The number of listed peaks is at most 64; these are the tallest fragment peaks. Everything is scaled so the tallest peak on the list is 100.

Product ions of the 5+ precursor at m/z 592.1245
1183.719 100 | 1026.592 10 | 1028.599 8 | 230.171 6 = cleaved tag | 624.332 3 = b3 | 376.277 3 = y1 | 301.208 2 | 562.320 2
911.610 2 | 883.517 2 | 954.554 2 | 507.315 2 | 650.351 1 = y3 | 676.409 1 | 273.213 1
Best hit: [TMT6plex]-HQELLC[Carbamidomethyl]SVK[TMT6plex]PFIC[Carbamidomethyl]HVC[Carbamidomethyl]NK[TMT6plex]
Match confidence: 0.60

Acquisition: The sample was obtained from Homo sapiens. Sample conditions: strain: iPSC line with NKX2-1 GFP and SFTPC tdTomato reporters; material: iPSC-derived alveolar epithelial type 2 cells; genotype: doxycycline-inducible KRAS G12D in AAVS1; extract: whole proteome; tmt mix: doxycycline vs vehicle. Digestion enzyme: trypsin. The instrument was Q Exactive HF-X. Processing: isotope clusters collapsed and converted to charge 1; other peaks left as measured.